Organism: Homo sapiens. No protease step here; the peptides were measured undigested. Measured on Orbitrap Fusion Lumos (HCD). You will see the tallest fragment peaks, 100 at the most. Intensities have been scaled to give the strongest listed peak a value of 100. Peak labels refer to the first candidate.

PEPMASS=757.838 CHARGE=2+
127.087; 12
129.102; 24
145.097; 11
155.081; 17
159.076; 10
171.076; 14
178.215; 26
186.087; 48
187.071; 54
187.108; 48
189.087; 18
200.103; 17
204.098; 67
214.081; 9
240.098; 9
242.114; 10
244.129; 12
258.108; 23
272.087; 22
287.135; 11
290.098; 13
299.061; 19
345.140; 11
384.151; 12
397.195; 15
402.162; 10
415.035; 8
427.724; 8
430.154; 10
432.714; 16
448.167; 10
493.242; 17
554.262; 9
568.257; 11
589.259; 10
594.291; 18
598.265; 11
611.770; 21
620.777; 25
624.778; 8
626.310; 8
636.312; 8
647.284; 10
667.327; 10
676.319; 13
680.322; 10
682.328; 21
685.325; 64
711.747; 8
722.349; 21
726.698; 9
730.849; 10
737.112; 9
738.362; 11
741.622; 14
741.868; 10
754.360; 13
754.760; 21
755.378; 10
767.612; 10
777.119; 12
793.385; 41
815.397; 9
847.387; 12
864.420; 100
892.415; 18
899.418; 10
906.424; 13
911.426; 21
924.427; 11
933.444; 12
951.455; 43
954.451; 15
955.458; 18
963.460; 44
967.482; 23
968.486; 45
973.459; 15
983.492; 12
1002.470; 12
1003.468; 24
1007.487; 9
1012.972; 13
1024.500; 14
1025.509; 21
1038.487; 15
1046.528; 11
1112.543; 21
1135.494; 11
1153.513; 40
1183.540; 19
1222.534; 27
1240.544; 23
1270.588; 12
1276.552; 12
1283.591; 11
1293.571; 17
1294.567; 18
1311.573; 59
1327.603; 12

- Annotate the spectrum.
  204.098	y2
493.242	b5
594.291	b6
722.349	b7
793.385	b8
397.195	b8++
864.420	b9
432.714	b9++
951.455	b10
1038.487	b11
1153.513	b12
1240.544	b13
620.777	b13++
1311.573	b14
186.087	y2-H2O
187.071	y2-NH3
258.108	y3-NH3
345.140	y4-NH3
933.444	b10-H2O
1135.494	b12-H2O
568.257	b12-H2O++
1222.534	b13-H2O
611.770	b13-H2O++
1293.571	b14-H2O
1294.567	b14-NH3
647.284	b14-H2O++
1283.591	a14
272.087	int(SSD-H2O)
287.135	int(SAQ)
290.098	int(SSD)
402.162	int(DSAQ)

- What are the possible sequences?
  - KGGSYTQAASSDSAQG (0.99)

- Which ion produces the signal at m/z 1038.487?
  The annotation at m/z 1038.487 is b11, which stands for the first 11 residues (KGGSYTQAASS), charge 1+.